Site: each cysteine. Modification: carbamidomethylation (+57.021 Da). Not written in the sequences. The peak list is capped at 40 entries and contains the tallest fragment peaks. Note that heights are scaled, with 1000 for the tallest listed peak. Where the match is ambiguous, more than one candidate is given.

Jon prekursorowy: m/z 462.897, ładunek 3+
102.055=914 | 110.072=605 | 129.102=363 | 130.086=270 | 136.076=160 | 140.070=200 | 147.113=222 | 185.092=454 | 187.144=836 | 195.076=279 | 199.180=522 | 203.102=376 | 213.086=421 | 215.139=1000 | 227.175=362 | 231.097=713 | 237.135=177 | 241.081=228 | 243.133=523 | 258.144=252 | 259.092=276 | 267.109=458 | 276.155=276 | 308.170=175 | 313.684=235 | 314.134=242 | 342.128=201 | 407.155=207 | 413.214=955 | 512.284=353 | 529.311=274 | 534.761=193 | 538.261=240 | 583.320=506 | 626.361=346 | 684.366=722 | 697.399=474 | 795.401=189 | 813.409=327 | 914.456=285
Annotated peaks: y1 at 147.113 | y2 at 276.155 | y3 at 413.214 | y4 at 512.284 | y5 at 583.320 | y6 at 684.366 | y7 at 813.409 | y8 at 914.456 | b2 at 243.133 | y1-H2O at 129.102 | y1-NH3 at 130.086 | y2-H2O at 258.144 | y7-H2O at 795.401 | a2 at 215.139 | int TT-H2O at 185.092 | int TT at 203.102 | int ET-H2O at 213.086 | int ET at 231.097 | int VH at 237.135 | int EE-H2O at 241.081 | int EE at 259.092 | int HE at 267.109 | int AVH at 308.170 | Imm-E at 102.055 | Imm-H at 110.072
Peptide: IEETTETAVHEK, probability 0.99
Elemental formula: C58H95N15O24; Theoretical neutral mass: 1385.6674 Da; Matched intensity: 70%; Backbone bonds with an ion: 9 of 11; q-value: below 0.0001; Source protein: Titin isoform X1 (ttn.1, A0AC58GHJ4); Location: 26829-26840; Residues the ladder does not order: I1-E2, E3-T4

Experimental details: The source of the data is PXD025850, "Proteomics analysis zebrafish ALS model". This one is from Danio rerio. Sample conditions: material: whole larvae; time: 6 days post fertilization. Proteolysis: trypsin. The data come from Q Exactive.